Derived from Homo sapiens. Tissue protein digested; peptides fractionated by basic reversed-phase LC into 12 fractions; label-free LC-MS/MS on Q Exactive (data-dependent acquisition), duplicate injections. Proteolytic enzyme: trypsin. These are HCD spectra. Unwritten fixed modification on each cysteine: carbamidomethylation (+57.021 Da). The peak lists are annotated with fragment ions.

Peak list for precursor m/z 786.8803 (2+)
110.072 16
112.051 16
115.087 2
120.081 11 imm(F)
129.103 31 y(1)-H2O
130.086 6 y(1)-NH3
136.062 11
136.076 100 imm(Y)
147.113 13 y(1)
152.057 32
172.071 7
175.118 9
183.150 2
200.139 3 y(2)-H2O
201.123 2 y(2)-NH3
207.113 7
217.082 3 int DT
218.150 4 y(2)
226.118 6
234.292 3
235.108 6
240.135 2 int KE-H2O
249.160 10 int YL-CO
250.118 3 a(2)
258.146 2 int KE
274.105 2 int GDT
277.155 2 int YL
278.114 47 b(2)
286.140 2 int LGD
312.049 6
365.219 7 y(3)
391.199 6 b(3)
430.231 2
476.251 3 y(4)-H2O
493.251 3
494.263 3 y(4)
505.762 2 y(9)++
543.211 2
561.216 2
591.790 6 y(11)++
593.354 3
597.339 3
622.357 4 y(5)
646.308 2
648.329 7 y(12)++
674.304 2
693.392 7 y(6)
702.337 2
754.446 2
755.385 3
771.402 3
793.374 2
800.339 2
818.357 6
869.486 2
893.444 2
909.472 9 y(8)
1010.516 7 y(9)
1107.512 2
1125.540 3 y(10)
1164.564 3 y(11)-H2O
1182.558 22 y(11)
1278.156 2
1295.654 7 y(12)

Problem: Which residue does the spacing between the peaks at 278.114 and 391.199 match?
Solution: Gap: 113.085 | Match: leucine or isoleucine (L/I) | Residue mass: 113.084

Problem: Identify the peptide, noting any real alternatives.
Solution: [Carbamyl]-AYLGDTSEAKEFAK
Confidence in the match: firm, 99%
Alternative assignments: none close

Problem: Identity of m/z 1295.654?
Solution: m/z 1295.654 corresponds to y(12), i.e. the last 12 residues (LGDTSEAKEFAK), charge 1+.

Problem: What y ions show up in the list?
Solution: y1, y2, y3, y4, y5, y6, y8, y9, y10, y11 and y12.

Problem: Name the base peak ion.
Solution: m/z 136.076 is due to imm(Y), that is, the immonium ion of tyrosine.

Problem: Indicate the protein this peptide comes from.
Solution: GRB10-interacting GYF protein 2 (GIGYF2, Q6Y7W6), residues 1176 to 1189.